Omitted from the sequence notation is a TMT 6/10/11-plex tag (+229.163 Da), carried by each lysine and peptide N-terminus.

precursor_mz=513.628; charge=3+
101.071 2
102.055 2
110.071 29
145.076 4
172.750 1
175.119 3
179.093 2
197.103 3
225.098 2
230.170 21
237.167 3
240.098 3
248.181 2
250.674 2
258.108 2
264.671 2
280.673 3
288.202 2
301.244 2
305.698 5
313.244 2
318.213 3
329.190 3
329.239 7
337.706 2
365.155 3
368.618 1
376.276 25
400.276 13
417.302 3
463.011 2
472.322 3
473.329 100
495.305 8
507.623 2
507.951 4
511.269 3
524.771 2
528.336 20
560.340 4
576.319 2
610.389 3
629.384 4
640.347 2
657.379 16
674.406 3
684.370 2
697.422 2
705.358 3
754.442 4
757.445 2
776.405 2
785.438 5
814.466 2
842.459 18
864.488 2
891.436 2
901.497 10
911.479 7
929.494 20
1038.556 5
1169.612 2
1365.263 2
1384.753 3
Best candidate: VAQEQGSHPK [0.99]
PTMs: only the fixed ones
Formula: C61[13C]8H113N17[15N]2O20
Share of listed intensity explained: 81%
Cleavages seen: 9 of 9
Ion assignments: 376.28 y1 +K, 473.33 y2 +P, 237.17 y2^2, 610.39 y3 +H, 305.70 y3^2, 697.42 y4 +S, 754.44 y5 +G, 329.24 b1 +V, 400.28 b2 +A, 528.34 b3 +Q, 657.38 b4 +E, 785.44 b5 +Q, 842.46 b6 +G, 929.49 b7 +S, 864.49 y6-H2O, 640.35 b4-NH3, 911.48 b7-H2O, 524.77 b8-H2O^2, 301.24 a1, 629.38 a4, 757.45 a5, 814.47 a6, 901.50 a7, 507.62 precursor-H2O^3, 507.95 precursor-NH3^3, 197.10 internal SH-CO, 225.10 internal SH, 240.10 internal QE-H2O, 258.11 internal QE, 101.07 Q immonium, 102.06 E immonium, 110.07 H immonium, 230.17 tag ion

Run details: This one is from Canis lupus familiaris. Experimental condition: strain: MDCK-II. The protein sample was treated with trypsin for digestion. Recorded on Orbitrap Fusion Lumos.